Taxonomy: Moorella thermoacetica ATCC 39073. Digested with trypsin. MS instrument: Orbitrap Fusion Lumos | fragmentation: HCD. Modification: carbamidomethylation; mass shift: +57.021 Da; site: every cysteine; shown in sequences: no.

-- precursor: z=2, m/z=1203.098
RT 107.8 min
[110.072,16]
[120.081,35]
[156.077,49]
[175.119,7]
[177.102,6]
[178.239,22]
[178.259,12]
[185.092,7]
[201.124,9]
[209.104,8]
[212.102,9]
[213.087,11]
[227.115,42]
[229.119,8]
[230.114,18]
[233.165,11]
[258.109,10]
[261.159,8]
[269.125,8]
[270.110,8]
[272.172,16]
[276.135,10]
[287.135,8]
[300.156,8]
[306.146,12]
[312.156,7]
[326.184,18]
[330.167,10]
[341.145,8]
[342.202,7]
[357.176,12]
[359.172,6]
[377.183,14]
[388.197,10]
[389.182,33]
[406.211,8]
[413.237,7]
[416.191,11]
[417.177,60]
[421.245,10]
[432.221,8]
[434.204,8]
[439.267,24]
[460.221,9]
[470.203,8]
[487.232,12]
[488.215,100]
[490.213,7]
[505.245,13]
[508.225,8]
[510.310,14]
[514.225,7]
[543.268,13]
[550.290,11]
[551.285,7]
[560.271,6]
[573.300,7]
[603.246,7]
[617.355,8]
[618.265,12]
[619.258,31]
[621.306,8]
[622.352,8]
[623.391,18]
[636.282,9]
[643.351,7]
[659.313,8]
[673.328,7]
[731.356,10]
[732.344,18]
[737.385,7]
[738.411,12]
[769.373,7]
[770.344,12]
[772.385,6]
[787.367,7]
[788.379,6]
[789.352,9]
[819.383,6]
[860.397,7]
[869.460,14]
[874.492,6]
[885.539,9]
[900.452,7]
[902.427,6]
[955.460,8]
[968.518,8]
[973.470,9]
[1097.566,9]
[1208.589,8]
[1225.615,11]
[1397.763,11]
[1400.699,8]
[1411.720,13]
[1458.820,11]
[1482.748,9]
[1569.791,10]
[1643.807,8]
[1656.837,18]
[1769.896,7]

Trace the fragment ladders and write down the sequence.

The precursor sits at m/z 1203.098 with charge 2+, so the neutral mass is 2404.181 Da.

y series, read from the C-terminus, beginning at water plus a proton (19.018):
y1 156.077: +137.059 = H
y2 227.115: +71.038 = A
y3 326.184: +99.069 = V
y4 439.267: +113.083 = L/I
y5 510.310: +71.043 = A
y6 623.391: +113.081 = L/I
y7 738.411: +115.020 = D
y8 869.460: +131.049 = M
y9 968.518: +99.058 = V
y10 1097.566: +129.048 = E
y11 1225.615: +128.049 = Q
y13 1411.720: +186.105 = perhaps S + V (order unknown)
y14 1482.748: +71.028 = A
y15 1569.791: +87.043 = S
y16 1656.837: +87.046 = S
Taking the last y ion from MH+ leaves 748.35 = residues not identified by this step

From a start of one proton (1.007), the b ions read from the N-terminal end:
b2 230.114: +229.107 = perhaps Q + T (order unknown)
b3 287.135: +57.021 = G
b4 434.204: +147.069 = F
b5 505.245: +71.041 = A
b6 636.282: +131.037 = M

Across the two ladders, b 636.282 to the complement of y 1656.837: 113.08 = L/I

The steps fix [229.107 Da]GFAMLSSA[186.105 Da]QEVMDLALVAH, where a mass stands for residues that they leave open. L = Leu or Ile.

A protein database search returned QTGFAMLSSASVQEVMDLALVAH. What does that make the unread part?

QT accounts for the 229.107 gap (calc. 229.106).
SV accounts for the 186.105 gap (calc. 186.100).
Total: 2404.177 Da calculated, 2404.181 Da from the precursor.

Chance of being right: 99%
Peaks accounted for:
- y1 +H, 156.077
- y2 +A, 227.115
- y3 +V, 326.184
- y4 +L, 439.267
- y5 +A, 510.310
- y6 +L, 623.391
- y7 +D, 738.411
- y8 +M, 869.460
- y9 +V, 968.518
- y10 +E, 1097.566
- y11 +Q, 1225.615
- y13 +SV, 1411.720
- y14 +A, 1482.748
- y15 +S, 1569.791
- y16 +S, 1656.837
- y17 +L, 1769.896
- b2 +QT, 230.114
- b3 +G, 287.135
- b4 +F, 434.204
- b5 +A, 505.245
- b6 +M, 636.282
- y2-H2O, 209.104
- y11-NH3, 1208.589
- b2-H2O, 212.102
- b2-NH3, 213.087
- b3-H2O, 269.125
- b3-NH3, 270.110
- b4-H2O, 416.191
- b4-NH3, 417.177
- b5-H2O, 487.232
- b5-NH3, 488.215
- b6-H2O, 618.265
- b6-NH3, 619.258
- b7-H2O, 731.356
- b7-NH3, 732.344
- b8-NH3, 819.383
- a4, 406.211
- internal LS, 201.124
- internal EV, 229.119
- internal QE, 258.109
- internal GFA, 276.135
- internal DLA, 300.156
- internal TGF, 306.146
- internal VQE, 357.176
- internal TGFA, 377.183
- internal DLAL, 413.237
- imm H, 110.072
- imm F, 120.081